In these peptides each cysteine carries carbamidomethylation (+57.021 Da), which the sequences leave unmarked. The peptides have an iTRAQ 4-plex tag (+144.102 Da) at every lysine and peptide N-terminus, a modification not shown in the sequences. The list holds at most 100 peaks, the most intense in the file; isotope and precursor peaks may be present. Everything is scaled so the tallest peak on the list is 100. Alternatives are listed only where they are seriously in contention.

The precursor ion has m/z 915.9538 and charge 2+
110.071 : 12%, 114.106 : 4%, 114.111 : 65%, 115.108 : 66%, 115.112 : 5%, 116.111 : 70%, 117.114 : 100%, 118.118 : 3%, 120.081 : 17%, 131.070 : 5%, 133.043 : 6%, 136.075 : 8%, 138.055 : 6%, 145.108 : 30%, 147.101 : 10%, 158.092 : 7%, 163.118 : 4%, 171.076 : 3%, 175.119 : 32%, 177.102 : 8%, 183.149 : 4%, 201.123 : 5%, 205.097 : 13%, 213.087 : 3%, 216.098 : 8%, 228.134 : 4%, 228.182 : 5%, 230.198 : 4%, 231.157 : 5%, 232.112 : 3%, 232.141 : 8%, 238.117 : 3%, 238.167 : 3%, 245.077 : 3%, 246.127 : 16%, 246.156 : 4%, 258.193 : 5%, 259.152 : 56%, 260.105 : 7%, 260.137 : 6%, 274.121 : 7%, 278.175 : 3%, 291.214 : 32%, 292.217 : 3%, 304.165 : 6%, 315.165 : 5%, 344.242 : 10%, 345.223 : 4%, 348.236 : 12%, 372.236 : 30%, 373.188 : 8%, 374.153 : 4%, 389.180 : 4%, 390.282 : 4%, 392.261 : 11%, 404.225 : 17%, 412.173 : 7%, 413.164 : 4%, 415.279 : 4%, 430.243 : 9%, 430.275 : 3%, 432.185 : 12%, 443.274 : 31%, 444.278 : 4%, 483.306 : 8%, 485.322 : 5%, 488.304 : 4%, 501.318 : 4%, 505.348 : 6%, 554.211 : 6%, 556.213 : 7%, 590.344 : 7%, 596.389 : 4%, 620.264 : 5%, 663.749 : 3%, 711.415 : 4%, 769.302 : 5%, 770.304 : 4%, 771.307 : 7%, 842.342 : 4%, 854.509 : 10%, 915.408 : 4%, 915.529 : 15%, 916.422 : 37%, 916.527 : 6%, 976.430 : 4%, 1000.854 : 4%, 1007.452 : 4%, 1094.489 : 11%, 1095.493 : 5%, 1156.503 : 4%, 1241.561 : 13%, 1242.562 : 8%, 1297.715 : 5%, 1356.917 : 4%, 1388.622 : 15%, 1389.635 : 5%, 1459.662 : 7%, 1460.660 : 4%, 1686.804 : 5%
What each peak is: 175.119: y1 +R, 246.156: y2 +A, 404.225: y4 +GT, 1007.452: y9, 1094.489: y10 +S, 1241.561: y11 +F, 1388.622: y12 +F, 1459.662: y13 +A, 259.152: b1 +N, 372.236: b2 +I, 443.274: b3 +A, 590.344: b4 +F, 158.092: y1-NH3, 231.157: a1, 344.242: a2, 415.279: a3, 120.081: imm(F), 133.043: imm(C(cam)), 145.108: intact tag, 114.106: reporter, 114.111: reporter, 115.108: reporter, 115.112: reporter, 116.111: reporter, 117.114: reporter, 118.118: reporter iso1, 444.278: b3 iso1, 1095.493: y10 iso1, 1242.562: y11 iso1, 1389.635: y12 iso1, 1460.660: y13 iso1
Rank 1: NIAFFSTNCVEGTAR
Assignment confidence: 99%
Formula: C76[13C]3H123N22[15N]O25S | Monoisotopic mass: 1829.8852 Da | Precursor mass error: +4.3 ppm | Backbone bonds with an ion: 9 of 14

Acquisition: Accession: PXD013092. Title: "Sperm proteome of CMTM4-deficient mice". The sample derives from Mus musculus. Sample details: material: sperm; itraq mix: Cmtm4 knockout and wild type. The protease used was trypsin. Spectra were acquired on Q Exactive.